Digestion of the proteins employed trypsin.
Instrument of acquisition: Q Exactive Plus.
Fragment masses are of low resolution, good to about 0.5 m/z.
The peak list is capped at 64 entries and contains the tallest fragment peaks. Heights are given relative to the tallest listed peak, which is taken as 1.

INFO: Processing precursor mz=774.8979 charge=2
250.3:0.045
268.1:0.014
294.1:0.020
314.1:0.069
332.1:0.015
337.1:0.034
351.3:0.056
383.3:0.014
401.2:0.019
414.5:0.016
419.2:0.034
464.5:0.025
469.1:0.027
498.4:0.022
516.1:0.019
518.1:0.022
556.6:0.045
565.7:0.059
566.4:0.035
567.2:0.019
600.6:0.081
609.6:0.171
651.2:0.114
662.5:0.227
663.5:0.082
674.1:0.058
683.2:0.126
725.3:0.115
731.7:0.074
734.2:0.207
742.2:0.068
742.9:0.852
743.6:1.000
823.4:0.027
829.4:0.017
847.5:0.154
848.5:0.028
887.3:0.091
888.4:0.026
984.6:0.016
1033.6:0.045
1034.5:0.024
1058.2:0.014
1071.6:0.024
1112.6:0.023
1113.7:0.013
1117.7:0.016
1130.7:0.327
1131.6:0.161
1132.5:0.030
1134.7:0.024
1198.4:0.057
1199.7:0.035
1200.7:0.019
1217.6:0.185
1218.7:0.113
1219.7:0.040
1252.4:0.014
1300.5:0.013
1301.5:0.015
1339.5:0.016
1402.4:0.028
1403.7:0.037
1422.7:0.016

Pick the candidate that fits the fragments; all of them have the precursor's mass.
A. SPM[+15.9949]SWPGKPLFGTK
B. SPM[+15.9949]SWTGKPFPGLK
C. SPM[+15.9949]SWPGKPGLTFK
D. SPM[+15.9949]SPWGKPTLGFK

D. Matched fragment ions of the b and y series: 15 for A, 10 for B, 14 for C and 19 for D.

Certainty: 0.99
Fragment matches:
b3-H2O	314.1
y3	351.3
b4	419.2
y4	464.5
b5-H2O	498.4
y11-H2O(2+)	600.6
y11(2+)	609.6
y6	662.5
y6 iso1	663.5
y12(2+)	683.2
y8	847.5
y8 iso1	848.5
b8	887.3
b8 iso1	888.4
y9	1033.6
y9 iso1	1034.5
y10-H2O	1112.6
y10	1130.7
y10 iso1	1131.6
y11-H2O	1199.7
y11	1217.6
y11 iso1	1218.7